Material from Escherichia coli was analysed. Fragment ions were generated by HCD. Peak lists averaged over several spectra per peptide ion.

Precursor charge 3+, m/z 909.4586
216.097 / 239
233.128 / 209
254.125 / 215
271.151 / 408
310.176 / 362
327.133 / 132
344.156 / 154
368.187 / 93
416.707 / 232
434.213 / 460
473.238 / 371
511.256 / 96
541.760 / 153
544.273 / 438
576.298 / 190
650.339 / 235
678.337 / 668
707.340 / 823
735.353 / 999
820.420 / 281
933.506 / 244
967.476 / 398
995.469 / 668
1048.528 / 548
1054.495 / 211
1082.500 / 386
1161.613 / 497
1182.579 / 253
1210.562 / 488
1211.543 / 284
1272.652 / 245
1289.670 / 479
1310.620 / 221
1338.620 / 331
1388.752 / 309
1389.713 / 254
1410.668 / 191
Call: NRYPFGPYSQQVQLDLIYAYYK
ID confidence: near certain, 99%
PTMs: none
Molecular formula: C130H184N30O35
Share of listed intensity explained: 91%
Protein's organism: Escherichia coli
Order not shown by the fragments: N1-R2, P4-F5, Y21-K22
Peak identities: 216.097 is int. SQ; 254.125 is b2-NH3; 271.151 is b2; 310.176 is y2; 327.133 is int. YY; 344.156 is int. SQQ; 368.187 is b6++; 416.707 is b7++; 434.213 is b3; 473.238 is y3; 511.256 is int. IYAY; 541.760 is b9++; 544.273 is y4; 650.339 is a5; 678.337 is b5; 707.340 is y5; 735.353 is b6; 820.420 is y6; 933.506 is y7; 967.476 is a8; 995.469 is b8; 1048.528 is y8; 1054.495 is a9; 1082.500 is b9; 1161.613 is y9; 1182.579 is a10; 1210.562 is b10; 1272.652 is y10-NH3; 1289.670 is y10; 1310.620 is a11; 1338.620 is b11; 1388.752 is y11